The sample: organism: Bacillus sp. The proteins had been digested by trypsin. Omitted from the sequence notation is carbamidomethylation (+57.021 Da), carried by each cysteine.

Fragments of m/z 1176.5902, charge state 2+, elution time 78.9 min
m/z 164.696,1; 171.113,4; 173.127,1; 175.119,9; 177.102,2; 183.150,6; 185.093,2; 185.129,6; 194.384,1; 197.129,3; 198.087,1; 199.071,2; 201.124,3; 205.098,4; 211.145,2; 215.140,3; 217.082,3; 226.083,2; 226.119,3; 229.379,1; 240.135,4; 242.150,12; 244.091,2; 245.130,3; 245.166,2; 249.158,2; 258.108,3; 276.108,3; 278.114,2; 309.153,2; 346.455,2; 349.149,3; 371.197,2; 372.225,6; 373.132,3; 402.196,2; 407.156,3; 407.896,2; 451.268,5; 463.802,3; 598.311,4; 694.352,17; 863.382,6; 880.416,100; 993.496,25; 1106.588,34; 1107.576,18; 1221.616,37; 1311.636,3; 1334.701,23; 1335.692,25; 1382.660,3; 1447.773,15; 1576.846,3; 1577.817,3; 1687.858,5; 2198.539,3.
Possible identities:
* ALGFGSDQEILDLIGENEYLR [confident]
Modified residues: none; Monoisotopic mass: 2351.1645 Da
Peak identities:
m/z 164.696,1 "?"; 171.113,4 "internal LG"; 173.127,1 "?"; 175.119,9 "y1"; 177.102,2 "internal GF-28"; 183.150,6 "?"; 185.093,2 "?"; 185.129,6 "b2"; 194.384,1 "?"; 197.129,3 "?"; 198.087,1 "?"; 199.071,2 "?"; 201.124,3 "?"; 205.098,4 "internal GF"; 211.145,2 "?"; 215.140,3 "?"; 217.082,3 "?"; 226.083,2 "?"; 226.119,3 "?"; 229.379,1 "?"; 240.135,4 "?"; 242.150,12 "b3"; 244.091,2 "internal DQ"; 245.130,3 "?"; 245.166,2 "?"; 249.158,2 "?"; 258.108,3 "internal QE"; 276.108,3 "?"; 278.114,2 "?"; 309.153,2 "?"; 346.455,2 "?"; 349.149,3 "internal GFGS"; 371.197,2 "?"; 372.225,6 "?"; 373.132,3 "?"; 402.196,2 "?"; 407.156,3 "internal NEY"; 407.896,2 "?"; 451.268,5 "y3"; 463.802,3 "?"; 598.311,4 "?"; 694.352,17 "y5"; 863.382,6 "y7-17"; 880.416,100 "y7"; 993.496,25 "y8"; 1106.588,34 "y9"; 1107.576,18 "?"; 1221.616,37 "y10"; 1311.636,3 "?"; 1334.701,23 "y11"; 1335.692,25 "?"; 1382.660,3 "?"; 1447.773,15 "y12"; 1576.846,3 "y13"; 1577.817,3 "?"; 1687.858,5 "y14-17"; 2198.539,3 "?".